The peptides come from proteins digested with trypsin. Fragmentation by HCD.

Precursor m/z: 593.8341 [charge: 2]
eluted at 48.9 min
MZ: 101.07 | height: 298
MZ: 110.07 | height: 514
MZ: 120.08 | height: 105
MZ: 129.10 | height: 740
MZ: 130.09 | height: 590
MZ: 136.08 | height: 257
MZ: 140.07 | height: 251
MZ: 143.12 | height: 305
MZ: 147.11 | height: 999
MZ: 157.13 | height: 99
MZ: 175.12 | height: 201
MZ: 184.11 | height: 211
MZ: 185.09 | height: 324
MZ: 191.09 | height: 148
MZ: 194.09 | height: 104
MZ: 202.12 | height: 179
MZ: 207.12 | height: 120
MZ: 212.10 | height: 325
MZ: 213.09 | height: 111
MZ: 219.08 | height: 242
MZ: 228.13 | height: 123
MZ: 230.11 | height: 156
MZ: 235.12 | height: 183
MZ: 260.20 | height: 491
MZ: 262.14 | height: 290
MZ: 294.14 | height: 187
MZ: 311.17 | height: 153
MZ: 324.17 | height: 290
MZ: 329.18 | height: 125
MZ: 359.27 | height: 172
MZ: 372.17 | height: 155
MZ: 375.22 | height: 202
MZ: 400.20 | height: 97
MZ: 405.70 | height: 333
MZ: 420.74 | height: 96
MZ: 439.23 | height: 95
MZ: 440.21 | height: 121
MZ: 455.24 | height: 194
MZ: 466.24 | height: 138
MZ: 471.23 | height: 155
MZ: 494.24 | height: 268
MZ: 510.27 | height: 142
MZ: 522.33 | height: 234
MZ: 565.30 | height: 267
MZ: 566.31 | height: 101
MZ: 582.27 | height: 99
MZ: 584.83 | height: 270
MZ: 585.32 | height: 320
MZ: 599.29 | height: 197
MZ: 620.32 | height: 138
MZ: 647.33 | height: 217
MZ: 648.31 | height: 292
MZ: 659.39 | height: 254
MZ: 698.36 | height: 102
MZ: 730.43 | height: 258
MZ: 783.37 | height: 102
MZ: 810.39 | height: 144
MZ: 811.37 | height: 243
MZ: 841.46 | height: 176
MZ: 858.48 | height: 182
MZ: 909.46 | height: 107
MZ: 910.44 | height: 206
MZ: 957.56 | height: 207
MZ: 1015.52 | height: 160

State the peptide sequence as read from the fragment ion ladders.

The neutral mass calculated from the precursor m/z 593.8341 and charge 2+ is 1185.654 Da.

Reading from the C-terminal end, the y series starts at water plus a proton (19.018):
y1 147.11: +128.09 = K
y2 260.20: +113.09 = L/I
y3 359.27: +99.07 = V
y4 522.33: +163.06 = Y
y5 659.39: +137.06 = H
y6 730.43: +71.04 = A
y7 858.48: +128.05 = Q
y8 957.56: +99.08 = V
Last y -> MH+ (whole peptide): 229.10 = possibly Q + T

b series (read from the N-terminus; start 1.007, a proton):
b2 230.11: +229.10 = possibly Q + T
b3 329.18: +99.07 = V

What the steps support is <gap 229.10>VQAHYVLK; they leave the rest open. Mass does not tell L from I, so L stands for either.

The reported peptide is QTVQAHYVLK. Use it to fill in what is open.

QT weighs 229.106, for the gap of 229.10.
Peptide mass: 1185.651 Da (calculated).

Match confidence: 99%
Fragment assignments:
ion	m/z
y1	147.11
y1-18	129.10
y1-17	130.09
immonium H	110.07
y2	260.20
b7-18^2+	405.70
b2-18	212.10
p-17^2+	585.32
a1	101.07
b6-17	648.31
b6-18^2+	324.17
p-18^2+	584.83
y6	730.43
immonium Y	136.08
y5	659.39
b7-17	811.37
y4	522.33
b6-18	647.33
y8	957.56
b8-17	910.44
b8-18^2+	455.24
y7	858.48
a2	202.12
y7-17	841.46
y3	359.27
b2	230.11
int. AHY	372.17
int. AHYV	471.23
b3-18	311.17
b7-18	810.39
b5-18	510.27
b3	329.18
int. VQ	228.13
b4-17	440.21
b2-17	213.09
b8-18	909.46
int. HYV	400.20
b4-18	439.23